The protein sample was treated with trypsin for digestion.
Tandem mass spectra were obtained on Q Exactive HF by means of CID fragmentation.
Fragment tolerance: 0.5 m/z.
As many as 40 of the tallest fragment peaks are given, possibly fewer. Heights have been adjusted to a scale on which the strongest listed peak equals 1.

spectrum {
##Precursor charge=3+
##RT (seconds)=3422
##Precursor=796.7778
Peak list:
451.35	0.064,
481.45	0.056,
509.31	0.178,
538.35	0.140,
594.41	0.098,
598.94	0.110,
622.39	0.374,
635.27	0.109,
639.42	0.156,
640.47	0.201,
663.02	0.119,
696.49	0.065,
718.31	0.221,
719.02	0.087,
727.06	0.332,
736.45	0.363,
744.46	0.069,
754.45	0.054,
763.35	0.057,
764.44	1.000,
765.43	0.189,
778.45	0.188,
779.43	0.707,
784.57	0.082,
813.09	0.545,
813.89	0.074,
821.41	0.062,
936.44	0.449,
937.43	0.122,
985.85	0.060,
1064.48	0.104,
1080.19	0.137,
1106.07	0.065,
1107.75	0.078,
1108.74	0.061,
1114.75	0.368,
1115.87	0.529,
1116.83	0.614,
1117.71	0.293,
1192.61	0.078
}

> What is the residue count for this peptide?
Length: 14 residues.

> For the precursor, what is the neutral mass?
2387.312 Da, i.e. (m/z − 1.00728) × 3.

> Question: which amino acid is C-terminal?
Residue: lysine (K).

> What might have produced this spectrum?
[TMTpro]-NSESVDQGAK[TMTpro]PESK[TMTpro]
Est. probability: 99%

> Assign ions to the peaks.
451.35,y1
538.35,y2
764.44,y4
598.94,y5^2
663.02,y7^2
727.06,y8^2
784.57,y9^2
985.85,y13^2
635.27,b3
821.41,b5
936.44,b6
1064.48,b7
1192.61,b9
813.09,b10^2
765.43,y4+i
937.43,b6+i